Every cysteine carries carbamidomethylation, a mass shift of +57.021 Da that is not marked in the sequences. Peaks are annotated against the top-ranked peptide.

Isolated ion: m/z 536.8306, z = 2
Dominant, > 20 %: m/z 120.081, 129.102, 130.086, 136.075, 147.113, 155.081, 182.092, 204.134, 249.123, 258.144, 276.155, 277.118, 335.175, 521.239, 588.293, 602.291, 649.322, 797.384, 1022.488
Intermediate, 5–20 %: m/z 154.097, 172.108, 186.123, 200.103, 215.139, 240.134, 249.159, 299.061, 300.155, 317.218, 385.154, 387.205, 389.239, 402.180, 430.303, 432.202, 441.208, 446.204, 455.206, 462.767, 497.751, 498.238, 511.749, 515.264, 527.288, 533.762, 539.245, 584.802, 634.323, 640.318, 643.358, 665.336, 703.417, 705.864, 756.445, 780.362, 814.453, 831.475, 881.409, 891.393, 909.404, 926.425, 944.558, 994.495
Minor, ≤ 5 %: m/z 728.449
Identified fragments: 147.113: y1; 204.134: y2; 317.218: y3; 430.303: y4; 703.417: y6; 831.475: y7; 944.558: y8; 643.358: b5; 756.445: b6; 129.102: y1-H2O; 130.086: y1-NH3; 186.123: y2-H2O; 814.453: y7-NH3; 728.449: a6
Plausible peptides: {"KLQCLLLGK": "very strong, 99%"}
Modifications: only the fixed ones
Theoretical neutral mass: 1071.6474 Da
Matched intensity: 29%
Precursor neutral mass: 1071.647 Da
Order taken from the database: C4-L5

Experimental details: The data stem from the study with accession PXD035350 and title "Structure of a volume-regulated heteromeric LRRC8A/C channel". The study covers Homo sapiens and Mus musculus. Protein digestion was performed with trypsin. Mass spectrometer used: Orbitrap Exploris 480.